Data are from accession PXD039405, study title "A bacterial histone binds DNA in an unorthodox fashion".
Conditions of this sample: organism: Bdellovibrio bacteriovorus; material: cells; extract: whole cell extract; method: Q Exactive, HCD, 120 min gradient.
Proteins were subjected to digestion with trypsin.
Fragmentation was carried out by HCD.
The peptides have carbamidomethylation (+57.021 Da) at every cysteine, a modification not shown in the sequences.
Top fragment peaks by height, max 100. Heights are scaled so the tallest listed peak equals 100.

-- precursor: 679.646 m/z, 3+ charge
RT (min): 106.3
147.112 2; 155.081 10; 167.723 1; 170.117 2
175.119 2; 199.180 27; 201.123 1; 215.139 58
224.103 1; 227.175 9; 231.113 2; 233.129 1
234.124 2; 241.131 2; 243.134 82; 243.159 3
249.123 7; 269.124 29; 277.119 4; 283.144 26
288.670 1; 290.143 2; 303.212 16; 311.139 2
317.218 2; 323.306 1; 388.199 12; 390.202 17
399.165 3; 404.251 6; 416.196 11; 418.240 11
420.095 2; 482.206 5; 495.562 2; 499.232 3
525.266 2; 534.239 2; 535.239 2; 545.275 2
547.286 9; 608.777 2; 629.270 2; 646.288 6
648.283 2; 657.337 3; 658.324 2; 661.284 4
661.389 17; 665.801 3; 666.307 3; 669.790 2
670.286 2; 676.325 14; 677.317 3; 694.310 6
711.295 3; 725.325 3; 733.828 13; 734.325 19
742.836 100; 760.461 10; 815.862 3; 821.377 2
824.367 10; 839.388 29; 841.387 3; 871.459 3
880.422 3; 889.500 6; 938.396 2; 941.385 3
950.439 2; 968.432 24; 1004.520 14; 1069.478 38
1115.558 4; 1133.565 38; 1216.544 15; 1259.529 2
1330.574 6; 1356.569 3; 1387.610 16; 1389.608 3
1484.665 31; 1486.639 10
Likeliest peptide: IEFYPGNFTEYEEDRK (almost certain, 99%)
Formula: C93H129N21O31; Bond coverage: 13 of 15; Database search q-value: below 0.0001; Order not shown by the fragments: I1-E2, T9-E10
Fragment assignments:
ion	m/z
y1	147.112
y2	303.212
y3	418.240
y4	547.286
y5	676.325
y6	839.388
y8++	535.239
y9	1216.544
y9++	608.777
y10++	665.801
y11	1387.610
y11++	694.310
y12	1484.665
y12++	742.836
y13++	824.367
b2	243.134
b3	390.202
b7	821.377
y12-H2O++	733.828
y12-NH3++	734.325
y13-NH3++	815.862
b8-H2O	950.439
a2	215.139
int(PG)	155.081
int(FT-H2O)	231.113
int(FT)	249.123
int(PGN)	269.124
int(EF)	277.119
int(FY-CO)	283.144
int(FY)	311.139
y10++ 13C	666.307
Probable co-eluting peptide: LIEDEVGSISGLK (2+, m/z 680.37): b2 227.175, y3 317.218, y4 404.251, y7 661.389, y9 889.500, y10 1004.520, y11 1133.565